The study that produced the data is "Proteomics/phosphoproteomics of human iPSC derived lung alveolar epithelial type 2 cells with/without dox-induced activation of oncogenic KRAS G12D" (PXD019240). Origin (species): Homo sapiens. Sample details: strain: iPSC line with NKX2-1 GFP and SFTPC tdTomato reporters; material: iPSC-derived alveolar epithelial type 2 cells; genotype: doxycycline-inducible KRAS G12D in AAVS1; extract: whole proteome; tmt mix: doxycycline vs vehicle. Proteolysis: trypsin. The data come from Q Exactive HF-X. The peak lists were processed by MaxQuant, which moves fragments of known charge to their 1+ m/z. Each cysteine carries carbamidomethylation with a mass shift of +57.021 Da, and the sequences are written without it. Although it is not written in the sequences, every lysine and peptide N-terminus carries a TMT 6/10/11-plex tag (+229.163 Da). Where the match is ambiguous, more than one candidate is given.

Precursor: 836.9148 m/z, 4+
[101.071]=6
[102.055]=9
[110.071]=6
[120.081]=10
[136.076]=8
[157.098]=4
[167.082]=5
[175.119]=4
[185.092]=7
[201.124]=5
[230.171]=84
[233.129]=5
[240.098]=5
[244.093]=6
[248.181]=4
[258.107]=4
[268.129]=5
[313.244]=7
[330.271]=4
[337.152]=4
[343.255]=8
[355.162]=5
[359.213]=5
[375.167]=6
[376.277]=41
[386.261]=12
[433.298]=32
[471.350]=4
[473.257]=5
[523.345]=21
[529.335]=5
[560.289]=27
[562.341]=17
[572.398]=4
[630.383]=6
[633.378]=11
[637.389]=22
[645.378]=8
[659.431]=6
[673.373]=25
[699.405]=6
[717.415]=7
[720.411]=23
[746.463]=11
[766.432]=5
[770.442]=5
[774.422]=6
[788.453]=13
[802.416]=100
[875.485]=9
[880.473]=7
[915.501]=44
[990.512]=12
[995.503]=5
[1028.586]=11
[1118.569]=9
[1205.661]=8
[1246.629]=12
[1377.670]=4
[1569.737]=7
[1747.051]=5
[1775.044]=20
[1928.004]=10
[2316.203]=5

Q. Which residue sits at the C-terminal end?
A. Lysine (K)

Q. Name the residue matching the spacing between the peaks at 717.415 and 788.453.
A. Between the peaks lies a gap of 71.038, matching alanine (A), for which the residue mass is 71.037.

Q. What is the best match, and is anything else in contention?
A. LWTSASDQQMTEFSNPSPSTSISAEGK (prob. 0.99)

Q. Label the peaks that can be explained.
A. 376.277 y1, 433.298 y2, 562.341 y3, 633.378 y4, 720.411 y5, 1205.661 y10, 343.255 b1, 529.335 b2, 630.383 b3, 717.415 b4, 788.453 b5, 875.485 b6, 990.512 b7, 1118.569 b8, 1246.629 b9, 1377.670 b10, 699.405 b4-18, 770.442 b5-18, 240.098 internal AEG-18, 258.107 internal AEG, 375.167 internal WTS, 101.071 imm(Q), 102.055 imm(E), 120.081 imm(F), 230.171 tag ion

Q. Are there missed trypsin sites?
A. No.

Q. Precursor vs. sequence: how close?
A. A theoretical m/z of 836.9144 puts the error at +0.5 ppm.